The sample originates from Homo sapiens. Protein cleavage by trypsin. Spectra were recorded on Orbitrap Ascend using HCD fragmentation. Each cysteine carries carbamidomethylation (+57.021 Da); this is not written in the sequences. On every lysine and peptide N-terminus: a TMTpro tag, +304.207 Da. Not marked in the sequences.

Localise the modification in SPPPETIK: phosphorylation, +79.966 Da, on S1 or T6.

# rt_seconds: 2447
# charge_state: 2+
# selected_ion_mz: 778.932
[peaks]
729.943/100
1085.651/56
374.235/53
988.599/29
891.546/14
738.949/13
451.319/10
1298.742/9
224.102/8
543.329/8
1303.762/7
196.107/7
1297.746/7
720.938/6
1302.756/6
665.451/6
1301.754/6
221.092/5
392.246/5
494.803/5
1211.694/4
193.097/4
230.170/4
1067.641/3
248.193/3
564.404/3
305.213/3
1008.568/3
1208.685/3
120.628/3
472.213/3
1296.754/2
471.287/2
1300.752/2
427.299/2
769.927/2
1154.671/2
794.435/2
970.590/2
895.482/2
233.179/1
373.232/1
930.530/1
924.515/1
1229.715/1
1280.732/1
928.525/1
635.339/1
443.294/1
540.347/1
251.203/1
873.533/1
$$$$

Modification site S1, peptide S(ph)PPPETIK. Modification at S1 explains y5 at 891.546, y6 at 988.599 and y7 at 1085.651; modification at T6 does not.

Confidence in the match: 90%
Alternatives: S(ph)PPPETLK (confidence 10%)
Assigned peaks for the leading candidate:
- 305.21: intact tag
- 451.32: y1
- 471.29: b2-H3PO4
- 472.21: b1
- 494.80: y6++
- 543.33: y7++
- 564.40: y2
- 635.34: internal PPPETI
- 665.45: y3
- 729.94: precursor-H3PO4++
- 769.93: precursor-H2O++
- 794.44: b5-H3PO4
- 873.53: y5-H2O
- 891.55: y5
- 895.48: b6-H3PO4
- 970.59: y6-H2O
- 988.60: y6
- 1008.57: b7-H3PO4
- 1067.64: y7-H2O
- 1085.65: y7